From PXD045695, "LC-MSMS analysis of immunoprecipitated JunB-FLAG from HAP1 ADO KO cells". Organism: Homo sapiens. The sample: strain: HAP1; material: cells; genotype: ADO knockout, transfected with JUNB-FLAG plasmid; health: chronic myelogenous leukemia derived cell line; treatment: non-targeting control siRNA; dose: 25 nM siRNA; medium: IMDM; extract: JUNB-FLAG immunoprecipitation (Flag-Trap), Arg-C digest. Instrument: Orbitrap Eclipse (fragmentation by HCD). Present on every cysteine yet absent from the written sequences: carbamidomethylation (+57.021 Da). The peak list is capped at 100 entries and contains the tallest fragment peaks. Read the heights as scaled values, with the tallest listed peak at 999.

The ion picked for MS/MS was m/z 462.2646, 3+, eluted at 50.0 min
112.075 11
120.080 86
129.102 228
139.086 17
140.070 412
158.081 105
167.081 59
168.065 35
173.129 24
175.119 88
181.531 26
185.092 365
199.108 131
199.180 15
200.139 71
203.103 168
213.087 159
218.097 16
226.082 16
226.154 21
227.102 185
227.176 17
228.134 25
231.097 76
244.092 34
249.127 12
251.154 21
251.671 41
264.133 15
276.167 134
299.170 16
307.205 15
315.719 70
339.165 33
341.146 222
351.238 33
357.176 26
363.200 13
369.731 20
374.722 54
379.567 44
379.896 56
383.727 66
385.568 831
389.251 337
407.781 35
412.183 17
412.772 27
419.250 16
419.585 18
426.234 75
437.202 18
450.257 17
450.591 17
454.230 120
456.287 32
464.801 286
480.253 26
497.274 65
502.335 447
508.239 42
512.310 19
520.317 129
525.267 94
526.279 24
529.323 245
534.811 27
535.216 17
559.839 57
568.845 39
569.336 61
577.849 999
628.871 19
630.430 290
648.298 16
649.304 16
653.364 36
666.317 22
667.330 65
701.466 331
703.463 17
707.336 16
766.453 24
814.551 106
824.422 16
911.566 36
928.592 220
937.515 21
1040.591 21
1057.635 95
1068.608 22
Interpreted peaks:
175.12	y1+
276.17	y2+
389.25	y3+
502.34	y4+
251.67	y4++
630.43	y5+
315.72	y5++
701.47	y6+
351.24	y6++
814.55	y7+
407.78	y7++
928.59	y8+
464.80	y8++
1057.64	y9+
529.32	y9++
577.85	y10++
385.57	y10+++
419.25	y11+++
231.10	b2+
307.21	y5-NH3++
911.57	y8-NH3+
456.29	y8-NH3++
520.32	y9-H2O++
568.85	y10-H2O++
569.34	y10-NH3++
213.09	b2-H2O+
203.10	a2+
199.11	internal-TP
199.18	internal-LL-CO
200.14	internal-AK
226.08	internal-EN-H2O
227.10	internal-PE
227.18	internal-LL
228.13	internal-NL
244.09	internal-EN
299.17	internal-NLA
339.17	internal-ENL-H2O
341.15	internal-PEN
357.18	internal-ENL
454.23	internal-PENL
525.27	internal-PENLA
653.36	internal-PENLAK
419.59	y11+++ 13C
Rank 1: ETPENLAKLLTR (prob. 0.99)
Chemical formula: C60H105N17O20
Calculated monoisotopic mass: 1383.7722 Da
Intensity explained: 72%
Cleavages seen: 11 of 11
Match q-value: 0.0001
Protein match: Phenylalanine--tRNA ligase beta subunit (FARSB, Q9NSD9)
Position in protein: 322-333
Order taken from the database: none